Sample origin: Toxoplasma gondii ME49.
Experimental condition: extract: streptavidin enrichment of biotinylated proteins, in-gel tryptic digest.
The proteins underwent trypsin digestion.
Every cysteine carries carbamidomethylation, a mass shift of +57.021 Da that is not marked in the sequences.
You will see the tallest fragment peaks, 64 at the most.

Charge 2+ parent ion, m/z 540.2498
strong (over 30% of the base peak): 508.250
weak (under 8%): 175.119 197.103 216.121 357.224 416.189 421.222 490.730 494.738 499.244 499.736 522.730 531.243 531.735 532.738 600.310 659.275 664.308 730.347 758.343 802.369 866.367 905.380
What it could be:
  GRSDNEVM[Oxidation]R: near certain, 99%
Mods: oxidation on M8
Theoretical neutral mass: 1078.4826 Da
Matched intensity: 91%
Bonds covered: 5 of 8
From protein: glutamate dehydrogenase (NADP(+)) (TGME49_293180, A0A125YZM4)
Order taken from the database: G1-R2, S3-D4, N5-E6
Peaks accounted for: y1 (175.119), b2-NH3 (197.103), y3-CH4SO (357.224), b4 (416.189), y3 (421.222), precursor-CH4SO^2 (508.250), precursor-H2O^2 (531.243), precursor-NH3^2 (531.735), y5-CH4SO (600.310), b6 (659.275), y5 (664.308), a7 (730.347), b7 (758.343), y7-CH4SO (802.369), y7 (866.367), b8 (905.380)